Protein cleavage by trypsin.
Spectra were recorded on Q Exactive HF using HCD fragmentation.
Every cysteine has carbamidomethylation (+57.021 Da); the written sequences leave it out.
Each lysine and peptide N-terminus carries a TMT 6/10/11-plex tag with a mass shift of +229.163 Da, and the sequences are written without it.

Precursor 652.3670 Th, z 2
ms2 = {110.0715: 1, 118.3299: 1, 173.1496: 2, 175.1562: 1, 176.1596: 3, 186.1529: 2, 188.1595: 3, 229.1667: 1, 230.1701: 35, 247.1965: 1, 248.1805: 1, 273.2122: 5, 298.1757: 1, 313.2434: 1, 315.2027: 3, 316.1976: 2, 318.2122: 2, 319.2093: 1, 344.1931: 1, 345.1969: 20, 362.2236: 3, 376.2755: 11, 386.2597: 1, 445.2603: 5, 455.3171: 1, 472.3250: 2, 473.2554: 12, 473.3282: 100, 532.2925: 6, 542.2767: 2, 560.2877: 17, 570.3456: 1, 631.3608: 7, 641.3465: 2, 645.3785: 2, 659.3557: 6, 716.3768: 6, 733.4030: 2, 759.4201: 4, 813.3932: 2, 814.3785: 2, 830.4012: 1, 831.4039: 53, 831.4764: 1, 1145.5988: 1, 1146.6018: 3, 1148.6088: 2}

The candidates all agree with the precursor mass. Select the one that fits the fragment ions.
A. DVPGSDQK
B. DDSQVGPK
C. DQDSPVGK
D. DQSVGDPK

D; DQSVGDPK. Tally of matched b and y ions: 2 for A, 4 for B, 4 for C and 10 for D.

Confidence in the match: 99%
Assignments: intact tag (230.1701), b1 (345.1969), y1 (376.2755), a2 (445.2603), y2-H2O (455.3171), b2 (473.2554), y2 (473.3282), a3 (532.2925), b3-H2O (542.2767), b3 (560.2877), y3-H2O (570.3456), a4 (631.3608), b4-H2O (641.3465), y4 (645.3785), b4 (659.3557), b5 (716.3768), b6-H2O (813.3932), b6-NH3 (814.3785), b6 (831.4039), y6 (831.4764)